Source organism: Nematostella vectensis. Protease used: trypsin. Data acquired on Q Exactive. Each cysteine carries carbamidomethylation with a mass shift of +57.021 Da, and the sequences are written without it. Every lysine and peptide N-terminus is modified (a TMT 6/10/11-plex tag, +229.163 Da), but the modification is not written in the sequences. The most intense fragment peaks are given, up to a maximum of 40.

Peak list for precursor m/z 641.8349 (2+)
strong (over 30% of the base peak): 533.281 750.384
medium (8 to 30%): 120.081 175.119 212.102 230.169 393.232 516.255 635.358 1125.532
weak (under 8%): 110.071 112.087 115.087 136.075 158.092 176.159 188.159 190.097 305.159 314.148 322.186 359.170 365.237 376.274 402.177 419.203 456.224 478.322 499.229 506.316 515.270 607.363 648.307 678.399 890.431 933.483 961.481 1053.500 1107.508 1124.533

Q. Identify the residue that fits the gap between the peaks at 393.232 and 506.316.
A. The interval measures 113.084 and matches leucine or isoleucine (L/I), residue mass 113.084.

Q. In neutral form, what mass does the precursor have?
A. Evaluating 2 × (m/z − 1.00728) gives 1281.655 Da.

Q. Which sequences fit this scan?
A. YLEDPNFR [secure, 99%]

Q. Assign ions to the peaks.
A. y_4 (533.281), b_4 (750.384), whole tag (230.169), y_1 (175.119), b_1 (393.232), y_4-NH3 (516.255), b_3 (635.358), int. PN (212.102), imm. F (120.081), b_2 (506.316), a_1 (365.237), y_1-NH3 (158.092), y_2-NH3 (305.159), b_6 (961.481), int. PNF (359.170), y_2 (322.186), y_3-NH3 (419.203), imm. R-NH3 (112.087), a_3 (607.363), a_2 (478.322), y_7 (890.431), y_5 (648.307), y_4-H2O (515.270), imm. Y (136.075), a_6 (933.483)

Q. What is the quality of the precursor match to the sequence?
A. m/z calculated: 641.8351. Resulting error: -0.3 ppm.

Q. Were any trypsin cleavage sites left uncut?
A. There are none.